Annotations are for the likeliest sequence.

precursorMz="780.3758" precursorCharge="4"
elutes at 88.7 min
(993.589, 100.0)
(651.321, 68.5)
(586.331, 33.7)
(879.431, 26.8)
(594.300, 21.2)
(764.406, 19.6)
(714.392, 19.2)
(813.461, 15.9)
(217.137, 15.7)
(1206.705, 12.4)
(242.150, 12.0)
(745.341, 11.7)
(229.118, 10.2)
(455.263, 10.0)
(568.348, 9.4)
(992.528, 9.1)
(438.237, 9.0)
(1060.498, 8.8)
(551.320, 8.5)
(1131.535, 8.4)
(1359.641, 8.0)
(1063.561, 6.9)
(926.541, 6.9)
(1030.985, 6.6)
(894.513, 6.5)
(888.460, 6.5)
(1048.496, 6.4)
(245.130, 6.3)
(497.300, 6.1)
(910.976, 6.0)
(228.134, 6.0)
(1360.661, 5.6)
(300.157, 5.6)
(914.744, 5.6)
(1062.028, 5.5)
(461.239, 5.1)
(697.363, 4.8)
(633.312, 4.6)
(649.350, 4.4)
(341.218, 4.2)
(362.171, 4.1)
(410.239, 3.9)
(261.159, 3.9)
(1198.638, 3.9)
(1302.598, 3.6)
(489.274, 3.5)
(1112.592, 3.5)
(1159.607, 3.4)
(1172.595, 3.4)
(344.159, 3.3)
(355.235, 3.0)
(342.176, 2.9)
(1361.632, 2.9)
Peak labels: y6 651.32 | y8 879.43 | y5 594.30 | y7 764.41 | y9 992.53 | y10 1063.56 | internal LGG 228.13 | internal ALD 300.16 | y20 2+ 1062.03 | internal PTYV 461.24 | y6-H2O 633.31 | internal PTY 362.17 | b13-CH4SO 1302.60 | y11-NH3 1159.61 | internal PTY-H2O 344.16
Peptide call: M[+15.9949]LPTYVCATPDGTEKGDFLALDLGGTNFR
Chance of being right: 0.90
Precursor mass error: -1.5 ppm; Share of listed intensity explained: 33%; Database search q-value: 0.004; Neutral mass: 3117.474 Da

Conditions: The sample material stems from Mus musculus. Sample conditions: material: nuclear extract; extract: GFP-trap immunoprecipitate. Digestion: trypsin. Precursors were fragmented using HCD; instrument: Q Exactive HF-X.